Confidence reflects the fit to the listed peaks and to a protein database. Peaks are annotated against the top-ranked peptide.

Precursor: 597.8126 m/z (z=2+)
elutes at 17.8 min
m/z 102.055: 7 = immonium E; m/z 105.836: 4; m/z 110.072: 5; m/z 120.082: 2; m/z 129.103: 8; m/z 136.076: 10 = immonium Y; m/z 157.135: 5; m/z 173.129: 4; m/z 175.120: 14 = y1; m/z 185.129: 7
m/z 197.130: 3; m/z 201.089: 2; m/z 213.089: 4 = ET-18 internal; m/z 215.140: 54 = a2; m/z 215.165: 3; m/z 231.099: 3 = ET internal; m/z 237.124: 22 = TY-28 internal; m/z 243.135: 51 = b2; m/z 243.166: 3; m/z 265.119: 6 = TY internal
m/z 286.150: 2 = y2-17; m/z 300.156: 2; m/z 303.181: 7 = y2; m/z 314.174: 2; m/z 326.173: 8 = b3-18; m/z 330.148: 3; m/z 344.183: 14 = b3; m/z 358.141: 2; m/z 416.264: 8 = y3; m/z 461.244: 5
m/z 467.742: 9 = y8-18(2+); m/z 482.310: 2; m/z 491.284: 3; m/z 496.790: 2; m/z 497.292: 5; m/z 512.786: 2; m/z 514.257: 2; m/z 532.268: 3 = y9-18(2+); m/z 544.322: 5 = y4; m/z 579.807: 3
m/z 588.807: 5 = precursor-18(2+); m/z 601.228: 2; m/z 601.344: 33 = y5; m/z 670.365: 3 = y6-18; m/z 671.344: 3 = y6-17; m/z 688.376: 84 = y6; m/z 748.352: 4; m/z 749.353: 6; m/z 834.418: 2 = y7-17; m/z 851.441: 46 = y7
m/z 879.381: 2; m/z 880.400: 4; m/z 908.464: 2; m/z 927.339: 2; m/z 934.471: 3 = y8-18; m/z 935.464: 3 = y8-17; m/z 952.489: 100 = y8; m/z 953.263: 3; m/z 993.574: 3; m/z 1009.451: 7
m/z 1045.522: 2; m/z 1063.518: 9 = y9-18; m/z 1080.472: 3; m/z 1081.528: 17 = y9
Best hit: LETYSGQLQR, 0.99
Formula: C51H83N15O18; Mass error: +5.5 ppm; Share of listed intensity explained: 82%; Bond coverage: 9 of 9; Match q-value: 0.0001; Stretches of unproven order: none

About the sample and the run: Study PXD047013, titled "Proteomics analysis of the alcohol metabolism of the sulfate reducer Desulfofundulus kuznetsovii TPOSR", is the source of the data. The sample material stems from Desulfofundulus sp. TPOSR. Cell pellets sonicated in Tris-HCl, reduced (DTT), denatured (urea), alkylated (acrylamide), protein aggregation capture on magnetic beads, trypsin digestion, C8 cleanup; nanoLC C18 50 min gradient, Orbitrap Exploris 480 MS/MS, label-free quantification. Experimental condition: strain: TPOSR (DSM 110707); genome: GCF_011393055.1; material: cells; treatment: lactate (20 mM) as electron donor; time: mid-exponential phase. Digested with trypsin. Acquisition: HCD on Orbitrap Exploris 480.